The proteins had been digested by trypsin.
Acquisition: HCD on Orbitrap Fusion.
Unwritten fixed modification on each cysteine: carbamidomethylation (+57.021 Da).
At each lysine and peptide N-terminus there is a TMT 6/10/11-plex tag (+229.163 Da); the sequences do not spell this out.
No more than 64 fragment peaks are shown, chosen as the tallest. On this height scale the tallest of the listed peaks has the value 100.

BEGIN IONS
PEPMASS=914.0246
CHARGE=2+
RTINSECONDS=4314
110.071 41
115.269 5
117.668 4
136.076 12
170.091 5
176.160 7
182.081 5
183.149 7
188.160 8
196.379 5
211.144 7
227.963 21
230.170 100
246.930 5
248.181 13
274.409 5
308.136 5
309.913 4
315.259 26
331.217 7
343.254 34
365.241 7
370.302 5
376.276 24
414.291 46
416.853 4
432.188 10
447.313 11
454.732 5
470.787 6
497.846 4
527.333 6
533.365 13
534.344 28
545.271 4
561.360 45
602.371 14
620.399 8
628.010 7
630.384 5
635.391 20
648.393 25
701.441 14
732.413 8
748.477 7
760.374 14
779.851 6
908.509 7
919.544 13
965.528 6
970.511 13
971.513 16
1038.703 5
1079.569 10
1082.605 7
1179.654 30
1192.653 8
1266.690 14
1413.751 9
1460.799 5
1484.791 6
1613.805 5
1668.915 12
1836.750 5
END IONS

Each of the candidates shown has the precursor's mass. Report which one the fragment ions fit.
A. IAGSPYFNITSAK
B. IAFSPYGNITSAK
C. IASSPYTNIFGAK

IAFSPYGNITSAK, listed as B. Matched b and y ions by option: 12 for A, 19 for B and 6 for C.

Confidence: 0.99
Fragment matches: imm(Y) = 136.08; cleaved tag = 230.17; a1 = 315.26; b1 = 343.25; y1 = 376.28; b2 = 414.29; PYGN internal = 432.19; y2 = 447.31; a3 = 533.37; y3 = 534.34; PYGNI internal = 545.27; b3 = 561.36; a4 = 620.40; b4-H2O = 630.38; y4 = 635.39; b4 = 648.39; y5 = 748.48; b6 = 908.51; y7 = 919.54; b7 = 965.53; b8 = 1079.57; y8 = 1082.61; y9 = 1179.65; b9 = 1192.65; y10 = 1266.69; y11 = 1413.75; y12 = 1484.79